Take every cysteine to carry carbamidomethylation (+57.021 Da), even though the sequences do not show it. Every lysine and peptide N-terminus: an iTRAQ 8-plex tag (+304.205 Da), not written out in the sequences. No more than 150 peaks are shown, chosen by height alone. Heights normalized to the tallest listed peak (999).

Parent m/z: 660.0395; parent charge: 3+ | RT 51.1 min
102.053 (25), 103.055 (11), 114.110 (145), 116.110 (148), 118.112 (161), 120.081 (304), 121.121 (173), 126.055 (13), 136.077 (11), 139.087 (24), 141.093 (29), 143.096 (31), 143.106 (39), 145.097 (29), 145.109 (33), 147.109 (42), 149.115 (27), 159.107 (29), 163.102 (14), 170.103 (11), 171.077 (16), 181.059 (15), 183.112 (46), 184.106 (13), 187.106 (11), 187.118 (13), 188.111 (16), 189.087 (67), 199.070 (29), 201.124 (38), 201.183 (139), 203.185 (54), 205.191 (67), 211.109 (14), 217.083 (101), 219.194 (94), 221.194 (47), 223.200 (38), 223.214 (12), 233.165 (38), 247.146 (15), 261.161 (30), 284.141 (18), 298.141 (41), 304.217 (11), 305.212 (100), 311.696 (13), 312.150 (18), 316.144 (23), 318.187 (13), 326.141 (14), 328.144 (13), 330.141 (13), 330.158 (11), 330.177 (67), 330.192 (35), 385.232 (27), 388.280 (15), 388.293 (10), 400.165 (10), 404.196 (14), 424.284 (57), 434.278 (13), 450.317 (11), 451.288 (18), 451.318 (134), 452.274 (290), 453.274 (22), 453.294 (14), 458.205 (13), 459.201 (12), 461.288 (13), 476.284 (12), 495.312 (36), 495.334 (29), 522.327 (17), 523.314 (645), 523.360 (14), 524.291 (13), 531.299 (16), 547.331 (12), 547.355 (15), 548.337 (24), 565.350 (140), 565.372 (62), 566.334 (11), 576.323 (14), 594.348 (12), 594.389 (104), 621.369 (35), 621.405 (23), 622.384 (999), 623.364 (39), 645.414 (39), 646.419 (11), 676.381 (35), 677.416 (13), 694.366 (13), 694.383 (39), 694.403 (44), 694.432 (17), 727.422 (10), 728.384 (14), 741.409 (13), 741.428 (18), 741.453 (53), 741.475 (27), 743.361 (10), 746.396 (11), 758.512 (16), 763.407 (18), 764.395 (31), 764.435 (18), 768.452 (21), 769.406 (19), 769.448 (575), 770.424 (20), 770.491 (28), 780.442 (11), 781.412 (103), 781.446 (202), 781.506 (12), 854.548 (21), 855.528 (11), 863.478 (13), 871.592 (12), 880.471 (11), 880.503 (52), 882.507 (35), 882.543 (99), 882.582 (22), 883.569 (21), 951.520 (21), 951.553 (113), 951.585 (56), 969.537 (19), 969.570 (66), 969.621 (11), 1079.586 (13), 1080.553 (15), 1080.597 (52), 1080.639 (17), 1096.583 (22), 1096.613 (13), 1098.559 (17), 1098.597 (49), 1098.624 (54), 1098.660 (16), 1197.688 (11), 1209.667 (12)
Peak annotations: 102.053: E immonium, 114.110: tag reporter, 116.110: tag reporter, 118.112: tag reporter, 121.121: tag reporter, 183.112: LS-H2O internal, 187.106: VS internal, 189.087: SE-CO internal, 199.070: SE-H2O internal, 201.124: LS internal, 217.083: SE internal, 233.165: FL-CO internal, 261.161: FL internal, 305.212: whole tag, 424.284: a1, 451.318: y1, 452.274: b1, 453.274: b1 isotope, 523.314: b2, 548.337: y2-NH3, 565.350: y2, 594.389: a3, 622.384: b3, 676.381: y3-H2O, 694.403: y3, 764.395: y4-NH3, 769.448: b4, 781.446: y4, 854.548: a5, 863.478: y5-NH3, 880.503: y5, 882.543: b5, 951.553: b6-H2O, 969.570: b6, 1080.597: b7-H2O, 1096.583: y7, 1098.624: b7, 1197.688: b8, 1209.667: y8
Peptide candidates: {"FAVFLSEVSENK": 0.99}
PTMs: only the fixed ones; Error: -3.3 ppm; Matched intensity: 63%; Measured neutral mass: 1977.097 Da

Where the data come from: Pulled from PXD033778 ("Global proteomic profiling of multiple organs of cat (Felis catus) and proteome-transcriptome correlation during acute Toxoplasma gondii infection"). Source organism: Felis catus. enzyme=trypsin. Instrument | TripleTOF 5600.